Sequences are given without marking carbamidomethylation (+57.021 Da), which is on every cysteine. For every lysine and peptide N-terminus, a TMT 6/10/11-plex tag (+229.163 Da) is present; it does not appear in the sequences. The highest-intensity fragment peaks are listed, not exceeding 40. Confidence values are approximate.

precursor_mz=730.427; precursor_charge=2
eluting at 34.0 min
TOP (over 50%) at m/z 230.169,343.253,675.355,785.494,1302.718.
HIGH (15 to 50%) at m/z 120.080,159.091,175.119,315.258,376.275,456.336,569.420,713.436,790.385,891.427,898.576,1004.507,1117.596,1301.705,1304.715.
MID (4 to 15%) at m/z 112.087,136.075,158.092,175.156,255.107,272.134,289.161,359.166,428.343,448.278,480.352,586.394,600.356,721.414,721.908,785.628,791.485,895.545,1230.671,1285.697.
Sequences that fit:
* LLLTDLWSNR 99%
Mods: only the fixed ones
Elemental formula: C64[13C]4H111N16[15N]O18
Share of listed intensity explained: 69%
Neutral mass: 1458.839 Da
Residues whose order the peaks leave open: W7-S8
Assignments: b5 = 785.494, y5 = 675.355, whole tag = 230.169, b1 = 343.253, y9 = 1117.596, b6 = 898.576, imm W = 159.091, a1 = 315.258, y1 = 175.119, b2 = 456.336, b3 = 569.420, y8 = 1004.507, y7 = 891.427, y6 = 790.385, parent-NH3^2 = 721.908, y2-NH3 = 272.134, imm R-NH3 = 112.087, y3-NH3 = 359.166, a2 = 428.343, y1-NH3 = 158.092, parent-H2O^2 = 721.414, y2 = 289.161

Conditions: The sample comes from Gallus gallus. The sample: strain: specific-pathogen-free chicken; material: bursa of Fabricius; fraction: 8. The proteins underwent trypsin digestion. The spectra come from Q Exactive Plus, and fragmentation was by HCD.